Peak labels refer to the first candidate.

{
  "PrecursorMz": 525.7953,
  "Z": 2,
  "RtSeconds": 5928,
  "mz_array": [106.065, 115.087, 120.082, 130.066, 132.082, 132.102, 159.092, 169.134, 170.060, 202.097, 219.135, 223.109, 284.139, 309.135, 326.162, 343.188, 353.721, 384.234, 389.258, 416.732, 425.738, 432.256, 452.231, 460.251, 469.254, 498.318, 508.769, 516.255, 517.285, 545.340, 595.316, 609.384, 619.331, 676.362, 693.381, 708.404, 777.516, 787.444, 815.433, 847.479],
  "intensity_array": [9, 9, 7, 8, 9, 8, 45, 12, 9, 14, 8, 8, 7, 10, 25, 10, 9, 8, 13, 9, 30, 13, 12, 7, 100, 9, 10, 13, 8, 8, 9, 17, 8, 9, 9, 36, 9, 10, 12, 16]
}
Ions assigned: y1 = 132.102, y2 = 219.135, y4 = 432.256, y5 = 545.340, y6 = 708.404, b2 = 343.188, b4 = 619.331, b5 = 676.362, b6²⁺ = 416.732, b7²⁺ = 460.251, y7-NH3 = 847.479, b2-NH3 = 326.162, b6-NH3 = 815.433, prec-NH3²⁺ = 517.285, Imm-W = 159.092
First choice: WRYIGRSL (prob. 99%)
Chemical formula: C49H75N15O11; Monoisotopic mass: 1049.5770 Da; Error: -1.0 ppm; Cleavages seen: 6 of 7; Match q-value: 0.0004

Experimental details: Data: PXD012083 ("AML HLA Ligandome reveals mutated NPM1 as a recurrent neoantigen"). In terms of species, the sample is from Homo sapiens. The experiment did not involve protease digestion of the sample. Fragmentation was carried out by HCD.